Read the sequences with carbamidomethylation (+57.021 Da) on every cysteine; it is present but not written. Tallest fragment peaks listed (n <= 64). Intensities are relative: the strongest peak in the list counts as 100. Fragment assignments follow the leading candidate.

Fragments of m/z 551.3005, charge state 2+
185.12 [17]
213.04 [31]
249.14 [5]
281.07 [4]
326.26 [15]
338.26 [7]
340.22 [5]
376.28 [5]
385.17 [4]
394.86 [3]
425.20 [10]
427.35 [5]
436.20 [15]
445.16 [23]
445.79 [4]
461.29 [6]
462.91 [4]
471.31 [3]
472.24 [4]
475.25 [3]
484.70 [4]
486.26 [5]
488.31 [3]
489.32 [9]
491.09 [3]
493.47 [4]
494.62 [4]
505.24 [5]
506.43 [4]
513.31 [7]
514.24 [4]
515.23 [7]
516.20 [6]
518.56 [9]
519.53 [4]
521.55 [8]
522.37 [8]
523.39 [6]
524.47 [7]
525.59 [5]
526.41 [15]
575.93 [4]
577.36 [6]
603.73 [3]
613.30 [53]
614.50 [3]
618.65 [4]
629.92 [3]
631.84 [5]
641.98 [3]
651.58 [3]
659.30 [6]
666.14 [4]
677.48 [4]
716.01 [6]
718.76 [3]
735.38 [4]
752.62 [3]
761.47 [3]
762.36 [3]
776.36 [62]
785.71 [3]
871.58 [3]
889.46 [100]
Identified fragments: 338.26 is y2+ +YR; 425.20 is y3+ +S; 526.41 is y4+ +T; 613.30 is y5+ +S; 776.36 is y6+ +Y; 889.46 is y7+ +I; 445.16 is y7++; 213.04 is b2+ +LV; 326.26 is b3+ +I; 489.32 is b4+ +Y; 677.48 is b6+ +ST; 436.20 is y7-H2O++; 471.31 is b4-H2O+; 659.30 is b6-H2O+; 185.12 is a2+; 461.29 is a4+
Possible identities:
* LVIYSTSYR, probability 0.99
PTMs: none; Formula: C51H80N12O15; Calculated monoisotopic mass: 1100.5866 Da; Mass error: -0.1 ppm; Intensity explained: 63%; Backbone bonds with an ion: 6 of 8; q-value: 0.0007; Organism: Rattus norvegicus; Precursor neutral mass: 1100.586 Da; Order taken from the database: L1-V2, Y8-R9

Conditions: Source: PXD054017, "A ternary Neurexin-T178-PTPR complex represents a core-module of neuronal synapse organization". The study covers Mus musculus and Rattus norvegicus. Proteins were subjected to digestion with trypsin. Fragmentation mode: CID. Fragment masses are of low resolution, good to about 0.5 m/z.